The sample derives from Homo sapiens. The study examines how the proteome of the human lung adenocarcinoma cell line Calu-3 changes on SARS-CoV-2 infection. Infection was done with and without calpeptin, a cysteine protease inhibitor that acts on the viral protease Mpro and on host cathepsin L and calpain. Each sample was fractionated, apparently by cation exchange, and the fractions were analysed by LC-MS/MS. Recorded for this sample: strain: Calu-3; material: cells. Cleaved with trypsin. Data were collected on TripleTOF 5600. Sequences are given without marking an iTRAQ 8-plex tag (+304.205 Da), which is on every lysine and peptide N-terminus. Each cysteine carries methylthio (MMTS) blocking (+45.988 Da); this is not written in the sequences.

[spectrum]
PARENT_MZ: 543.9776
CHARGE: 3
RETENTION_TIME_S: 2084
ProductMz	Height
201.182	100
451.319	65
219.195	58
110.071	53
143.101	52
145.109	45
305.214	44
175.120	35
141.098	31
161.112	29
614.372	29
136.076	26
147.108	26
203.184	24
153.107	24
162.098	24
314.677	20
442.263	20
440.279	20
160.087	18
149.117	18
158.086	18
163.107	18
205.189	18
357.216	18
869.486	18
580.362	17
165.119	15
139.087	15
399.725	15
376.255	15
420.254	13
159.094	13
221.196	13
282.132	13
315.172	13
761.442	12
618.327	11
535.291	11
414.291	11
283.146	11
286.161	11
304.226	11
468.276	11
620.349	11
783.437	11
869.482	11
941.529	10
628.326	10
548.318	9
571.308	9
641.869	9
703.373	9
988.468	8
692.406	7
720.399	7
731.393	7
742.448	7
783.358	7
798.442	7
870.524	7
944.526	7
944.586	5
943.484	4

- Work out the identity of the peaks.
  110.071 = imm H | 136.076 = imm Y | 286.161 = b_2(2+) | 305.214 = whole tag | 314.677 = b_3(2+) | 399.725 = b_5(2+) | 442.263 = b_1 | 451.319 = y_1 | 571.308 = b_2 | 614.372 = y_2 | 628.326 = b_3 | 761.442 = y_3 | 798.442 = b_5 | 869.482 = b_6

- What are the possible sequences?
  HEGLGAFYK (prob. 0.99)

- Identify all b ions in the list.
  b1, b2, b3, b5 and b6.

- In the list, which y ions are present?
  y1, y2 and y3.

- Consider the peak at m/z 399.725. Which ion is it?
  m/z 399.725, ion b_5(2+), the first 5 residues (HEGLG), charge 2+.

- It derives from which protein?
  Mitochondrial adenyl nucleotide antiporter SLC25A24 (SLC25A24, Q6NUK1), residues 337 to 345.